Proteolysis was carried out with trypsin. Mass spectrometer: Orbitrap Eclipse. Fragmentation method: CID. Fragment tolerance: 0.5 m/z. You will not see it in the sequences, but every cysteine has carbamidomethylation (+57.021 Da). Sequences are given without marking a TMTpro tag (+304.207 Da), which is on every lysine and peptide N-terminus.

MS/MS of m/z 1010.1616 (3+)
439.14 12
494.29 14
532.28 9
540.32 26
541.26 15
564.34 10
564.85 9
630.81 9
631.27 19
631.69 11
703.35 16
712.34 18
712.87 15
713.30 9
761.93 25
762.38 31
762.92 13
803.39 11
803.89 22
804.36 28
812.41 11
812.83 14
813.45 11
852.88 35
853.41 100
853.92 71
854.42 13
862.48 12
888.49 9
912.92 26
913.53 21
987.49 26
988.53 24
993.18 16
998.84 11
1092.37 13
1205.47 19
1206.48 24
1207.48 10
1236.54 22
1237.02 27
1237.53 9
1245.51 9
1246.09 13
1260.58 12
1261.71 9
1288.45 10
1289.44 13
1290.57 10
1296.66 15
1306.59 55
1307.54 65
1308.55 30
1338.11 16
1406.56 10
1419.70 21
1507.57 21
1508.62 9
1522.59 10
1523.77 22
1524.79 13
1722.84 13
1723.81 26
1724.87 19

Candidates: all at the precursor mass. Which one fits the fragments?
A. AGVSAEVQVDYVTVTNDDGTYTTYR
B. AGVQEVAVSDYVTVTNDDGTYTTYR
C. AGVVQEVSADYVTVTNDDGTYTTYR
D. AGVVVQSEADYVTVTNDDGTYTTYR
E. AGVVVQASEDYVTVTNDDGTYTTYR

Answer: C

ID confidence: high, 99%
Explained peaks: 439.14: y3, 540.32: y4, 804.36: y6, 1205.47: y10, 1306.59: y11, 532.28: b3, 631.27: b4, 888.49: b6, 987.49: b7, 1260.58: b10, 1522.59: b12, 762.38: b12++, 812.83: b13++, 1722.84: b14, 912.92: b15++, 1245.51: b21++, 1288.45: y11-H2O, 853.41: b14-H2O++, 703.35: y5 or y12++, 803.39: y14++ or b13-H2O++, 1289.44: y11-NH3 or y23-H2O++, 1261.71: b10 isotope